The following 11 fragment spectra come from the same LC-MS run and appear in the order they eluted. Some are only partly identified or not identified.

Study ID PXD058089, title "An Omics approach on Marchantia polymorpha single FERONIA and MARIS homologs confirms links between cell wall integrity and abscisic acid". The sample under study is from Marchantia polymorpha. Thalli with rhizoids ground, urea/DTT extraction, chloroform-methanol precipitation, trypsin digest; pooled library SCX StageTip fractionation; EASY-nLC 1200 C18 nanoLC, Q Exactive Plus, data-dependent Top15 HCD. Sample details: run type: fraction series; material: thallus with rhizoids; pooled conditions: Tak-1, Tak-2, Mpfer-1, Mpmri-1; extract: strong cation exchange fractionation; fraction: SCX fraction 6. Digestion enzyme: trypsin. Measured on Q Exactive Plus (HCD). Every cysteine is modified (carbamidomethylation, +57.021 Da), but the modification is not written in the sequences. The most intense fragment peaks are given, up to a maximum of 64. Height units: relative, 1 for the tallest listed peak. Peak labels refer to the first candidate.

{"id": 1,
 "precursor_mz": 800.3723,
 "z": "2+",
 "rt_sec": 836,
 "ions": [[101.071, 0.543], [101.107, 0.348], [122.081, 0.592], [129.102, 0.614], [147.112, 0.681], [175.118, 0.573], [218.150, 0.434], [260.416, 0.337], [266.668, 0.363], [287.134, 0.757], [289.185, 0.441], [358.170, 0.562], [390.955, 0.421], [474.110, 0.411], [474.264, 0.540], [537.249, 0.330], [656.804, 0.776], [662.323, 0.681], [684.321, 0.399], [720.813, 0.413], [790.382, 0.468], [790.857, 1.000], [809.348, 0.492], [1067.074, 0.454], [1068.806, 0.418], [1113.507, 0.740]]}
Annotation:
Q immonium 101.071
K immonium 101.107
y(1)-H2O 129.102
y(1) 147.112
y(2) 218.150
b(3) 287.134
y(3) 289.185
b(4) 358.170
y(5) 474.264
y(13)(2+) 656.804
y(7) 662.323
y(8) 790.382
prec-H2O(2+) 790.857
b(8) 809.348
y(11) 1113.507
Interpretation: TGQAQDHAQGMGQAAK picked at isotope +1
Confidence in the match: 99%
Mods: none

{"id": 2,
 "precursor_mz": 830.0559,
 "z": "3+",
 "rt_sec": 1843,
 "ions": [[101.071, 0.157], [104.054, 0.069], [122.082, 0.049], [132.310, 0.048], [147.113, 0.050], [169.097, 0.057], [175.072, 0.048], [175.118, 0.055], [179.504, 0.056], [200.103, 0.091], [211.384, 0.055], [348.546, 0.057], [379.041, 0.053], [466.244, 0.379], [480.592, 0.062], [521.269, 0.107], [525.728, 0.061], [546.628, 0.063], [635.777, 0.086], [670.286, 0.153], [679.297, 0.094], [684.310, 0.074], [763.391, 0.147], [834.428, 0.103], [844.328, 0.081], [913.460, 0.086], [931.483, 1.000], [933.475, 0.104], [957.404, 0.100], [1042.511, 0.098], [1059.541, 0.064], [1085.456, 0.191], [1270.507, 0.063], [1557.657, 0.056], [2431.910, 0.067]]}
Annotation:
Q immonium 101.071
M immonium 104.054
y(1) 147.113
internal-PA 169.097
b(2) 175.072
internal-AQ 200.103
y(9)(2+) 466.244
y(10)-H2O(2+) 521.269
b(12)(2+) 635.777
b(13)-H2O(2+) 670.286
b(13)(2+) 679.297
y(7) 763.391
y(8) 834.428
b(8) 844.328
y(9)-H2O 913.460
y(9) 931.483
b(9) 957.404
y(10)-NH3 1042.511
y(10) 1059.541
b(10) 1085.456
Interpretation: SSMQGSHELQQGSAQPAGTQQTTK picked at isotope +1
Confidence in the match: 90%
Mods: none

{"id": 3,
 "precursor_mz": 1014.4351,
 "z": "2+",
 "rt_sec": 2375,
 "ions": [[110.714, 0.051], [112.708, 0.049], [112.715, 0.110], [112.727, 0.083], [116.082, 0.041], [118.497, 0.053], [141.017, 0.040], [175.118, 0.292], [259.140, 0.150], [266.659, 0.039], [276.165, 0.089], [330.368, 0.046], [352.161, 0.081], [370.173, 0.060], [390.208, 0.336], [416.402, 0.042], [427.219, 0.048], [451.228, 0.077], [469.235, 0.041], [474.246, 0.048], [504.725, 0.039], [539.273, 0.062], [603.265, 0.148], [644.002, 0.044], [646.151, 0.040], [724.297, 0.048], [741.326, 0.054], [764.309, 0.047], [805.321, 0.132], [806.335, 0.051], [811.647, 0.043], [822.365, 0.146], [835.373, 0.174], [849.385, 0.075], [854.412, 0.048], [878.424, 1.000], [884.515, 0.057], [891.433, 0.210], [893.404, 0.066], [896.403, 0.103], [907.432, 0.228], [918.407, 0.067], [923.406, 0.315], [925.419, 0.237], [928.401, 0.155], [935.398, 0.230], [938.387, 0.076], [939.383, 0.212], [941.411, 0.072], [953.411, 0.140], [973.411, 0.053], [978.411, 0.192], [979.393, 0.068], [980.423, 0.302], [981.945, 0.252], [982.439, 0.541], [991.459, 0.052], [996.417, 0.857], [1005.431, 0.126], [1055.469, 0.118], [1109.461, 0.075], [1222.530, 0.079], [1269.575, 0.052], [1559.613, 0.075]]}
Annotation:
y(1) 175.118
b(4)-H2O 352.161
b(4) 370.173
b(5)-H2O 451.228
b(5) 469.235
y(5) 603.265
b(14)(2+) 741.326
y(7) 805.321
y(8)-CH4SO 854.412
y(16)-CH4SO(2+) 896.403
y(8) 918.407
y(16)(2+) 928.401
prec-NH3(2+) 1005.431
y(9) 1055.469
b(10) 1109.461
b(11) 1222.530
y(11) 1269.575
Interpretation: GNPTVECDVHLSDGSM[+15.9949]HR picked at isotope +1
Confidence in the match: 85%
Mods: oxidation on M16 | From protein: phosphopyruvate hydratase (AXG93_1783s1050, A0A176VF03) | Organism: Marchantia polymorpha

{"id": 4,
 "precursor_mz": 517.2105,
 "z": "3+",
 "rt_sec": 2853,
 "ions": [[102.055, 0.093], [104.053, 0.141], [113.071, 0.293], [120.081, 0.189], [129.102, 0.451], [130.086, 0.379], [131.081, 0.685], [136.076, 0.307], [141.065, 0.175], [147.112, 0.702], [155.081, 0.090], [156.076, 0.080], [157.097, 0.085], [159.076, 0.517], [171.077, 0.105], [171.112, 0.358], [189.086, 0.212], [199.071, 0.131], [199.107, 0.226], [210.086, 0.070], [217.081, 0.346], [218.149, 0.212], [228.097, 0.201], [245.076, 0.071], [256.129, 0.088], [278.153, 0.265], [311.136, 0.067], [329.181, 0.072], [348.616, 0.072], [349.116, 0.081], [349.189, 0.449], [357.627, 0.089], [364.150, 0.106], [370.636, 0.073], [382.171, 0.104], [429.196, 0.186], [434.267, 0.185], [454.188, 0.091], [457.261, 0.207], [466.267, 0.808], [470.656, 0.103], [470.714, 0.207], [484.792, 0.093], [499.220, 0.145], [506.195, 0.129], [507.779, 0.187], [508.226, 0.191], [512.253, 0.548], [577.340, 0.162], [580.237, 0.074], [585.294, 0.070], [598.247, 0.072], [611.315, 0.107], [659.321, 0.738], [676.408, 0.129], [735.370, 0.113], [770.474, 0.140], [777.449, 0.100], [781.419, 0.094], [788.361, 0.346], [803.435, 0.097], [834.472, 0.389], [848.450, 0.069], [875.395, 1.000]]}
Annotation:
E immonium 102.055
M immonium 104.053
y(1)-H2O 129.102
y(1)-NH3 130.086
Y immonium 136.076
y(1) 147.112
a(2) 217.081
y(2) 218.149
b(2) 245.076
y(3) 349.189
y(4) 512.253
y(5) 611.315
Interpretation: DELREENVYMAK with an iron(III) ion in place of three protons (+52.911 Da) (unlocalised)
Confidence in the match: 90%
From protein: 14-3-3 domain-containing protein (AXG93_1130s1190, A0A176VJA6) | Organism: Marchantia polymorpha

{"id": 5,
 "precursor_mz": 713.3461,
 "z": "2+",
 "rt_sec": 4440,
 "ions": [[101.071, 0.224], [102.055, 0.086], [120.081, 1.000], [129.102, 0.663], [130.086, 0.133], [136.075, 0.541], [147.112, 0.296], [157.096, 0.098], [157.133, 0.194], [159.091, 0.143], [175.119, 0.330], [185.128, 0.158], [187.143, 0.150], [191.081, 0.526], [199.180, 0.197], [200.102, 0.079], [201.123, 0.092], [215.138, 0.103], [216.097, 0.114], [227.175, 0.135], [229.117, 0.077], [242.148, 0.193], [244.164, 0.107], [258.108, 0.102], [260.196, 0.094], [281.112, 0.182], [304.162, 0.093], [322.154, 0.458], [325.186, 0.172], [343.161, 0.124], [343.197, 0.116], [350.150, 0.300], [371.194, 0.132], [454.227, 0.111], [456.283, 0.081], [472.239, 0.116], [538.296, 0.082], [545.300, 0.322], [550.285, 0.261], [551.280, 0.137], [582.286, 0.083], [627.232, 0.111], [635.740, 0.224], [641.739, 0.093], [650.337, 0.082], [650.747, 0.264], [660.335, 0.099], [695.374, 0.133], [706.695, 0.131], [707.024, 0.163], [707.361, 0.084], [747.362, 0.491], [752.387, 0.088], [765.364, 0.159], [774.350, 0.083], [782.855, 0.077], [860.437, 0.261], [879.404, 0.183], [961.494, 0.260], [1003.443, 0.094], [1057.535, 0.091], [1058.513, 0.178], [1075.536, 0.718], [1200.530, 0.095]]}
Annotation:
E immonium 102.055
Y immonium 136.075
W immonium 159.091
y(1) 175.119
internal-AGL 242.148
y(2) 304.162
a(2) 322.154
b(2) 350.150
internal-AGLE 371.194
y(5) 545.300
y(6) 660.335
y(7) 747.362
y(9) 961.494
y(10)-H2O 1057.535
y(10)-NH3 1058.513
y(10) 1075.536
Interpretation: YWNTLSDAGLER picked at isotope +1
Confidence in the match: 99%
Mods: none | From protein: Sucrose synthase (MARPO_0122s0057, A0A2R6W9W3) | Organism: Marchantia polymorpha

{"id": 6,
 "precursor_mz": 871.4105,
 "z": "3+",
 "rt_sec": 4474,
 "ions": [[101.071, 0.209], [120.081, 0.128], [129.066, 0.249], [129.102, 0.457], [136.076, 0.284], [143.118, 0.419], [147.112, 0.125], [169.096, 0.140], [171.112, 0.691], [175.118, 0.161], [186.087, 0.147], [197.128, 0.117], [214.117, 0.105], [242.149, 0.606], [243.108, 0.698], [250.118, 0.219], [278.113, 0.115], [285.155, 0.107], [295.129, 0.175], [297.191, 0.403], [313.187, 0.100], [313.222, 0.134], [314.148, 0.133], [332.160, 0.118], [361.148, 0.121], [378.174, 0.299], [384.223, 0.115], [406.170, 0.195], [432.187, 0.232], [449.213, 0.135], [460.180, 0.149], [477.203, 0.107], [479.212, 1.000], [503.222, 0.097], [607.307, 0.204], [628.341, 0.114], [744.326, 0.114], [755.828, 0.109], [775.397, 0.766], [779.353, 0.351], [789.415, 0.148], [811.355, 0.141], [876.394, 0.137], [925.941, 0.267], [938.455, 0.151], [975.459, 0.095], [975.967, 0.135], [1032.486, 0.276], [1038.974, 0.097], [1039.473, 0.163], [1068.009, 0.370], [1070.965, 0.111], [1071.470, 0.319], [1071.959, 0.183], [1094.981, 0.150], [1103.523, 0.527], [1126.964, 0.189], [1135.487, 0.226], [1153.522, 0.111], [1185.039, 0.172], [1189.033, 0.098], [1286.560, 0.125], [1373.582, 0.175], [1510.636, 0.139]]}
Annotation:
a(2) 101.071
F immonium 120.081
b(2) 129.066
Y immonium 136.076
internal-PA 169.096
internal-AN 186.087
internal-NV 214.117
internal-IQ 242.149
b(3) 243.108
internal-NY-CO 250.118
internal-NY 278.113
internal-ANV 285.155
y(2) 295.129
internal-PAK 297.191
internal-NVV 313.187
internal-YPA 332.160
a(4) 378.174
internal-ANVV 384.223
b(4) 406.170
a(5) 449.213
b(5)-NH3 460.180
b(5) 477.203
y(4) 479.212
y(5) 607.307
internal-PAKPSF 628.341
b(8)-NH3 744.326
y(13)(2+) 755.828
y(7) 775.397
y(14)-NH3(2+) 811.355
y(15)(2+) 876.394
y(16)(2+) 925.941
y(8) 938.455
y(17)(2+) 975.459
y(17)(2+) iso1 975.967
y(18)(2+) 1032.486
y(19)(2+) 1068.009
y(20)(2+) 1103.523
y(21)(2+) 1185.039
y(11) 1286.560
y(12) 1373.582
y(13) 1510.636
Interpretation: GANYAANVVIQHSSCTYPAKPSFE picked at isotope +1
Confidence in the match: 99%
Mods: only the fixed ones | From protein: Adenosine kinase (AXG93_48s1130, A0A176VX86) | Organism: Marchantia polymorpha

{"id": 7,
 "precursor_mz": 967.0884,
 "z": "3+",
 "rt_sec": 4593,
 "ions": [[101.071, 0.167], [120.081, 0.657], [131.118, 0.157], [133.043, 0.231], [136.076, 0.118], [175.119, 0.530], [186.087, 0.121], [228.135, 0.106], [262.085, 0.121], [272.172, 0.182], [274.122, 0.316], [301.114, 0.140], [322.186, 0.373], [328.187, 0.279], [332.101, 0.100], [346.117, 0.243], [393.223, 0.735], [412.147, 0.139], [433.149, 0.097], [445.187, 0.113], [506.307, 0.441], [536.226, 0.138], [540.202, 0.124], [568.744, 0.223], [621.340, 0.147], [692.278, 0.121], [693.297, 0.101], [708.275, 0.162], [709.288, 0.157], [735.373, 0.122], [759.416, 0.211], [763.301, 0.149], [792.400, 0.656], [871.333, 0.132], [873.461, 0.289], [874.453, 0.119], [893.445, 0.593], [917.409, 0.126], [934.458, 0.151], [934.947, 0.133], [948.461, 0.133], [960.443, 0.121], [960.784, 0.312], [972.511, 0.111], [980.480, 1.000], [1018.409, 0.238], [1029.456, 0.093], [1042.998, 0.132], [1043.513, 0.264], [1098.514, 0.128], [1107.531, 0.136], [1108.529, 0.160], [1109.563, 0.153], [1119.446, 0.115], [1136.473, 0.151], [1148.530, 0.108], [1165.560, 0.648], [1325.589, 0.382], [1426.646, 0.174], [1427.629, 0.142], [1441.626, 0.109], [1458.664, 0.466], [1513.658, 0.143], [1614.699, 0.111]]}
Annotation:
Q immonium 101.071
F immonium 120.081
C(cam) immonium 133.043
Y immonium 136.076
y(1) 175.119
internal-AN 186.087
internal-TC 262.085
b(2) 274.122
y(2) 322.186
internal-CGN 332.101
internal-CGQ 346.117
y(3) 393.223
internal-CGNT 433.149
b(4) 445.187
y(4) 506.307
y(5) 621.340
b(6)-NH3 692.278
b(6) 709.288
y(6) 735.373
b(7)-NH3 763.301
y(7) 792.400
y(8) 893.445
y(9) 980.480
y(10) 1108.529
b(11)-NH3 1119.446
b(11) 1136.473
y(11)-NH3 1148.530
y(11) 1165.560
y(12) 1325.589
y(13) 1426.646
y(14) 1513.658
y(15) 1614.699
Interpretation: LCGNTYANGNAFTSTCGQSTGNDIAFR picked at isotope +2
Confidence in the match: 70%
Also possible: LCGNTYAN[+0.9840]GNAFTSTCGQSTGNDIAFR picked at isotope +1 (confidence 20%); LCGNTYANGN[+0.9840]AFTSTCGQSTGNDIAFR picked at isotope +1 (confidence 5%)
A deamidated peptide is hard to tell from a heavier isotope of the unmodified one.
From protein: Myb/SANT-like DNA-binding domain-containing protein (AXG93_2035s1550, A0A176VR32) | Organism: Marchantia polymorpha

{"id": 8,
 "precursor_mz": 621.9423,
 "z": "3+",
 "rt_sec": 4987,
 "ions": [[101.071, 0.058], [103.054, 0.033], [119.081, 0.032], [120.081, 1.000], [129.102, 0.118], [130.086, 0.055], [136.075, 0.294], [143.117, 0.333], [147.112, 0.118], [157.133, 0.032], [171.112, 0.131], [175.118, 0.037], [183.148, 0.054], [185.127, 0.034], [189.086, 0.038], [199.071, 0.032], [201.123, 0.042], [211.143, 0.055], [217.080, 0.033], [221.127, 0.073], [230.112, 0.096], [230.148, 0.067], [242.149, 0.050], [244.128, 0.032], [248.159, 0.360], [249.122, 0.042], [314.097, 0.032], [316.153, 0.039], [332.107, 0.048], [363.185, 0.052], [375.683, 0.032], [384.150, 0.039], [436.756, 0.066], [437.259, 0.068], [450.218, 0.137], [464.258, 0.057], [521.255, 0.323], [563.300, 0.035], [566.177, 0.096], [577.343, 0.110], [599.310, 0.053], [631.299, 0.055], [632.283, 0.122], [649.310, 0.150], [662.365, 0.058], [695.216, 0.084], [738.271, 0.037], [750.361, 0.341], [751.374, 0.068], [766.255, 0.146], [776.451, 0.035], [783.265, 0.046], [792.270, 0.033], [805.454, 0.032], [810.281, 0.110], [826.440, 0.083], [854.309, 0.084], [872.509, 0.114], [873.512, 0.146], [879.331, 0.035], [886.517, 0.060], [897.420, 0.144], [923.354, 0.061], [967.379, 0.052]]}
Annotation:
Q immonium 101.071
F immonium 120.081
y(1)-H2O 129.102
y(1)-NH3 130.086
a(2) 143.117
y(1) 147.112
internal-AL-CO 157.133
b(2) 171.112
internal-AL 185.127
internal-DT-CO 189.086
internal-DT-H2O 199.071
internal-DT 217.080
internal-FT-CO 221.127
internal-TQ 230.112
y(2)-H2O 230.148
y(2) 248.159
internal-FT 249.122
y(6)-H2O(2+) 316.153
y(3) 363.185
y(7)(2+) 375.683
y(4) 450.218
y(5) 521.255
y(6)-H2O 631.299
y(6)-NH3 632.283
y(6) 649.310
y(7) 750.361
b(7) 783.265
b(8) 854.309
y(8) 897.420
b(9) 967.379
Interpretation: GLLTTDEALFTQASDTK with an iron(III) ion in place of three protons (+52.911 Da) (unlocalised)
Confidence in the match: 90%
From protein: Peroxidase (AXG93_2956s1350, A0A176WD29) | Organism: Marchantia polymorpha

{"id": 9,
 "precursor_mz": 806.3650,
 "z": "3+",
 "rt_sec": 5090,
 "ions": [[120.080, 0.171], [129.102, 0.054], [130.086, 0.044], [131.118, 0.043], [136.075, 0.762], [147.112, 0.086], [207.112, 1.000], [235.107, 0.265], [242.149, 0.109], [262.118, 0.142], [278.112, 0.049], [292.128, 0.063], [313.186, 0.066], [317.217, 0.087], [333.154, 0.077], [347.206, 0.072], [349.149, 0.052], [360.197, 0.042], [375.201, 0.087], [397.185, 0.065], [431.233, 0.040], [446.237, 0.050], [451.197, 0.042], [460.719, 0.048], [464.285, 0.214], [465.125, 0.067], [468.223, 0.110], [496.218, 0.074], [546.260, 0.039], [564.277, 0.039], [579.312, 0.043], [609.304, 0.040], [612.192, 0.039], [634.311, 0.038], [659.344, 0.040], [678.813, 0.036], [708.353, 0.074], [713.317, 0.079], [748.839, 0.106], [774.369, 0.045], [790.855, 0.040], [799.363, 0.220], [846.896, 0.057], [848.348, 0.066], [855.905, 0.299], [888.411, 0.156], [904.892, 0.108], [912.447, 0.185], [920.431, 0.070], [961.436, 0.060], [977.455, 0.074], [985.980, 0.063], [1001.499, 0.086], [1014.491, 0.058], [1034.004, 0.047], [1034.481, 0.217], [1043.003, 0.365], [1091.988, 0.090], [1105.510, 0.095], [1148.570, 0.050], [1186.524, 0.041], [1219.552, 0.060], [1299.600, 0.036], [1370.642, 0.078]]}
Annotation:
F immonium 120.080
y(1)-H2O 129.102
y(1)-NH3 130.086
Y immonium 136.075
y(1) 147.112
a(2) 207.112
b(2) 235.107
internal-GGF 262.118
internal-YGG 278.112
b(3) 292.128
y(3) 317.217
b(4) 349.149
internal-GGFI 375.201
y(8)(2+) 460.719
y(4) 464.285
a(5) 468.223
b(5) 496.218
y(5) 579.312
b(6) 609.304
y(13)(2+) 678.813
y(6) 708.353
y(14)-H3PO4(2+) 713.317
y(15)-H3PO4(2+) 748.839
y(16)-H3PO4(2+) 799.363
y(16)(2+) 848.348
y(17)-H3PO4(2+) 855.905
y(17)(2+) 904.892
y(18)-H3PO4(2+) 912.447
y(8) 920.431
y(18)(2+) 961.436
y(9) 977.455
y(19)-H3PO4(2+) 985.980
y(20)-H3PO4(2+) 1014.491
y(10) 1034.481
y(21)-H3PO4(2+) 1043.003
y(21)(2+) 1091.988
y(11) 1105.510
y(12) 1219.552
Interpretation: AYGGFILTAS[+79.9663]HNAGGPDEDFGIK
Confidence in the match: 95%
Mods: phosphorylation on S10 | Error: -0.2 ppm

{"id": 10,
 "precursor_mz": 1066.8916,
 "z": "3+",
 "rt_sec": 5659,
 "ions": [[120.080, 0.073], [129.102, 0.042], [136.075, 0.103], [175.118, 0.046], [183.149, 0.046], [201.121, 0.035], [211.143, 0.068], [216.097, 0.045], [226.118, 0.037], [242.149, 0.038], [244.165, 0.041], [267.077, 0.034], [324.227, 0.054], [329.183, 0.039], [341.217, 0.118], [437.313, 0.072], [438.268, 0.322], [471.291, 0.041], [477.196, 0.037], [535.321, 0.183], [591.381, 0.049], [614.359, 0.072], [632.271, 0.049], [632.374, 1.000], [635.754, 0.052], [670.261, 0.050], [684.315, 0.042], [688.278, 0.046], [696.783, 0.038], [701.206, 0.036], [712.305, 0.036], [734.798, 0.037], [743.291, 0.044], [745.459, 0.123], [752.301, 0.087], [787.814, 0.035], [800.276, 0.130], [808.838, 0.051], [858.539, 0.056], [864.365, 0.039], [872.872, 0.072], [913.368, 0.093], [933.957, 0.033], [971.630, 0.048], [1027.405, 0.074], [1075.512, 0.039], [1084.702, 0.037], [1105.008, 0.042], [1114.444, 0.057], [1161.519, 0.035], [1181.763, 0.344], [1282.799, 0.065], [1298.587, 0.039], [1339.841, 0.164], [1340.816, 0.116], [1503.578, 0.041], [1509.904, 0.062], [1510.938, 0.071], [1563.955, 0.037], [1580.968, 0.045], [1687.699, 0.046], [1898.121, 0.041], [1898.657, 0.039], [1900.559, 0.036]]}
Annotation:
y(1)-H2O 129.102
internal-PL-CO 183.149
internal-PL 211.143
internal-SQ 216.097
internal-QI 242.149
y(2) 244.165
internal-PLL 324.227
internal-SQI 329.183
y(3) 341.217
internal-PLLL 437.313
y(4) 438.268
y(5) 535.321
y(11)(2+) 591.381
y(6) 632.374
b(12)-H2O(2+) 635.754
b(13)(2+) 688.278
b(6) 701.206
b(14)-H2O(2+) 743.291
y(7) 745.459
b(14)(2+) 752.301
b(7) 800.276
b(15)(2+) 808.838
y(8) 858.539
b(17)-NH3(2+) 864.365
b(17)(2+) 872.872
b(8) 913.368
y(9) 971.630
b(9) 1027.405
y(10) 1084.702
b(22)-NH3(2+) 1105.008
b(10) 1114.444
y(11) 1181.763
y(12) 1282.799
y(13) 1339.841
b(14) 1503.578
y(15) 1509.904
y(16)-NH3 1563.955
y(16) 1580.968
b(16) 1687.699
Interpretation: SDMHDDVLNSSSSQIAGLGTPLLLLPPPPPK picked at isotope +2
Confidence in the match: 99%
Mods: none | From protein: Uncharacterized protein (AXG93_4010s1000, A0A176VIM7) | Organism: Marchantia polymorpha

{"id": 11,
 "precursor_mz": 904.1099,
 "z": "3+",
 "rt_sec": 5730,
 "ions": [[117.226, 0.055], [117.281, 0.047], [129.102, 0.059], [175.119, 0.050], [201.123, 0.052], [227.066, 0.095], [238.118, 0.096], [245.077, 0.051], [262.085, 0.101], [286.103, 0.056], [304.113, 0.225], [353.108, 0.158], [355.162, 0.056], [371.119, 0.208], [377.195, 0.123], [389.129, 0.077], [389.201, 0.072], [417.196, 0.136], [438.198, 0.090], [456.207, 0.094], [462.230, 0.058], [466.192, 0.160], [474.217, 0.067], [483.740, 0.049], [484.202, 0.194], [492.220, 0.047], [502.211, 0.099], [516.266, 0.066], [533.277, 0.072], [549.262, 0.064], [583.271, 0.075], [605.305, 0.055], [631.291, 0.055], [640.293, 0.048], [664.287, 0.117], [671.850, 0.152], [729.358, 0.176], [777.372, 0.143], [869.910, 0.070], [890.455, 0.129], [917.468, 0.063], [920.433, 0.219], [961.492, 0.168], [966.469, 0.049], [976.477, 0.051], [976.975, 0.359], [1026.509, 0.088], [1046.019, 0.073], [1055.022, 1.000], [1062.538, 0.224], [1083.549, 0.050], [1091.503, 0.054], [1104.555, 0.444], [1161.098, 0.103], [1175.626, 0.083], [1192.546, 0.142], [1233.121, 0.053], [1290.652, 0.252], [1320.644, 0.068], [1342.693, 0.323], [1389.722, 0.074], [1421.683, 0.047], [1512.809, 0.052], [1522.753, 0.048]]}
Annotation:
y(1) 175.119
internal-SL 201.123
b(2)-H2O 227.066
b(2) 245.077
b(4)-H2O 371.119
y(3) 377.195
b(4) 389.129
y(4)-H2O 474.217
b(5)-H2O 484.202
y(4) 492.220
b(5) 502.211
b(6)-H2O 583.271
y(5) 605.305
b(7)-H2O 640.293
y(15)(2+) 869.910
y(16)(2+) 920.433
y(8) 976.477
y(17)(2+) 976.975
y(18)(2+) 1026.509
y(19)-H2O(2+) 1046.019
y(19)(2+) 1055.022
y(9) 1091.503
y(20)(2+) 1104.555
y(21)(2+) 1161.098
y(10) 1192.546
y(23)(2+) 1233.121
y(11) 1320.644
y(12) 1421.683
y(13) 1522.753
Interpretation: EDGSLVGVLTTDTTKTDEEILDMAR picked at isotope +1
Confidence in the match: 99%
Mods: none | From protein: Carbamoyl phosphate synthase small chain, chloroplastic (AXG93_3846s1130, A0A176VJ68) | Organism: Marchantia polymorpha